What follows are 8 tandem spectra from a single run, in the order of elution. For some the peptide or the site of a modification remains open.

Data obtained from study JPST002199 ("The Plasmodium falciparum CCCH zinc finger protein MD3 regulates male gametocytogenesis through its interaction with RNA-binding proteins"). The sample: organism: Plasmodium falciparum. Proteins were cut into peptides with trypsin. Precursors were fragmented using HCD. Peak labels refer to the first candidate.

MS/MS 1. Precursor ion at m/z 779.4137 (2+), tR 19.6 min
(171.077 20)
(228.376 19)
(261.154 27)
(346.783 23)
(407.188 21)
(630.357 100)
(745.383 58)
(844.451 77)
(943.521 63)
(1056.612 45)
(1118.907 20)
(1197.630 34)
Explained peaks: y3 261.154 | y7 630.357 | y8 745.383 | y9 844.451 | y10 943.521 | y11 1056.612 | b2-H2O 171.077
Ranking: {"STANQLVVDGPSKGGK": 0.90}
Theoretical neutral mass: 1556.8158 Da

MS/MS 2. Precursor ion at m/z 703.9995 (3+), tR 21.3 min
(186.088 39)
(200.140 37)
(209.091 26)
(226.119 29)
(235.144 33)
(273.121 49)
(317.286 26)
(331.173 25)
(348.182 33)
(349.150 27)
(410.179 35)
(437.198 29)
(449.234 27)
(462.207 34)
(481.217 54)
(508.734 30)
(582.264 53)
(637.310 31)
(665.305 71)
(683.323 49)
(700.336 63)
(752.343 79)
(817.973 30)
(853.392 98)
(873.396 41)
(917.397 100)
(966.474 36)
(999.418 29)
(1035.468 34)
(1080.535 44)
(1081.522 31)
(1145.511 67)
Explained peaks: y3 348.182 | y4 449.234 | y6 637.310 | y7 752.343 | y8 853.392 | y9 966.474 | y10 1080.535 | b9 917.397 | b2-NH3 226.119 | b17-NH3++ 873.396
Ranking: {"NKSSVDDGNINLTDTSTSNK": 0.90}
Theoretical neutral mass: 2108.9822 Da

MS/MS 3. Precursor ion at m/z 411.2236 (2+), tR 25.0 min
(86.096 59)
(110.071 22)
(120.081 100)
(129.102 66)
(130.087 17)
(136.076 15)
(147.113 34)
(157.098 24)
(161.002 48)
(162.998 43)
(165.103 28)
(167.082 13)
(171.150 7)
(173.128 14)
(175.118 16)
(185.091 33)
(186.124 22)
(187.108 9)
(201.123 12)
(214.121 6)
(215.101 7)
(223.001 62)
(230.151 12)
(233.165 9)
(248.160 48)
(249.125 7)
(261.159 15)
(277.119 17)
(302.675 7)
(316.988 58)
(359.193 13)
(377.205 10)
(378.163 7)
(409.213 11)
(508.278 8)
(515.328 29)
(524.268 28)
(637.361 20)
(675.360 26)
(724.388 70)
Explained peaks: y1 147.113 | y2 248.160 | y3 377.205 | y4 524.268 | y5 637.361 | y6 724.388 | b2 185.091 | y1-H2O 129.102 | y1-NH3 130.087 | y2-H2O 230.151 | y3-H2O 359.193 | b2-H2O 167.082 | a2 157.098 | internal SI-CO 173.128 | internal SI 201.123 | internal IF-CO 233.165 | internal FE-CO 249.125 | internal IF 261.159 | internal FE 277.119 | internal FET 378.163 | Imm-L/I 86.096 | Imm-F 120.081
Ranking: {"PSIFETK": 0.99}
Theoretical neutral mass: 820.4331 Da

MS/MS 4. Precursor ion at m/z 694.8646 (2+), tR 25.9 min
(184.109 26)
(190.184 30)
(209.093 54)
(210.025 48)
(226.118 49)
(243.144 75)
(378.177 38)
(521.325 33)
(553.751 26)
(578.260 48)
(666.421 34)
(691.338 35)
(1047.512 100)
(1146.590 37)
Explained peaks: y3 378.177 | y5 578.260 | y6 691.338 | y9 1047.512 | y10 1146.590 | b2 243.144 | b2-NH3 226.118
Ranking: {"NKVEQVIAECQK": 0.90}
Theoretical neutral mass: 1387.7129 Da

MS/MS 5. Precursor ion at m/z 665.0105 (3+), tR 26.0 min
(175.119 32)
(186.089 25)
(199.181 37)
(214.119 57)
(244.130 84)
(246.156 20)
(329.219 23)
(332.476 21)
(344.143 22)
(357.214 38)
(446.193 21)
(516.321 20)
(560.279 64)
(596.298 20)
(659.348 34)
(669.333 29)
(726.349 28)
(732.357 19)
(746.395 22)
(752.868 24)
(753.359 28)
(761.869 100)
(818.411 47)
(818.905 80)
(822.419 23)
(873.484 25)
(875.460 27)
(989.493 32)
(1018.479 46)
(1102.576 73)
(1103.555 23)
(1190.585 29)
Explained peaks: y1 175.119 | y4 516.321 | y7 873.484 | y9 1103.555 | y10 1190.585 | y11++ 669.333 | y12++ 726.349 | y13++ 761.869 | y14++ 818.411 | b3 244.130 | b4 357.214 | y13-H2O++ 752.868 | y13-NH3++ 753.359 | a4 329.219 | internal AN 186.089 | internal VN 214.119
Ranking: {"SGVIIANFSDDKNDKVNR at M+1": 0.99}
Theoretical neutral mass: 1991.0072 Da

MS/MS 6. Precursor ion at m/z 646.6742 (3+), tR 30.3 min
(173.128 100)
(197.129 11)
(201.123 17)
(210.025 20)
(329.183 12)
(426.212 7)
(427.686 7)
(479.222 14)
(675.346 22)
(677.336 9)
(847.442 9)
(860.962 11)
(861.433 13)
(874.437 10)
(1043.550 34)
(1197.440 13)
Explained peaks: y3 479.222 | y5 675.346 | y7 847.442 | y9 1043.550 | b2 201.123 | b3 329.183 | a2 173.128 | internal PV 197.129
Ranking: {"SLQLTNTHPVATPVNW(diox)K": 0.40}

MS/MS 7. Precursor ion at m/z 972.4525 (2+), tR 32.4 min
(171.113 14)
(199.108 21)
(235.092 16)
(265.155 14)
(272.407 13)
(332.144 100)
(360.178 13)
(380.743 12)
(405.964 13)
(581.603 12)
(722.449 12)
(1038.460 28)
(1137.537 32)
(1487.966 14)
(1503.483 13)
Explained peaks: y2 235.092 | y3 332.144 | b10 1038.460 | b11 1137.537 | internal TP-CO 171.113 | internal TP 199.108
Ranking: {"GVLEGGHSDWVTSVSTPTD": 0.60}

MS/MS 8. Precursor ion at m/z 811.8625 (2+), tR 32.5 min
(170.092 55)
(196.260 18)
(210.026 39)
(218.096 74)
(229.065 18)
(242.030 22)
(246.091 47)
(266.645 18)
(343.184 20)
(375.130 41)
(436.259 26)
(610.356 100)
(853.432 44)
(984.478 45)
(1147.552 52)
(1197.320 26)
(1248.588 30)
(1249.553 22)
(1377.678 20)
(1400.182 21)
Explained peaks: y6 610.356 | y8 853.432 | y9 984.478 | y10 1147.552 | y11 1248.588 | b2 246.091 | b3 375.130 | b2-NH3 229.065 | a2 218.096
Ranking: {"NMETYMNEPID(-h2o)GVK": 0.35}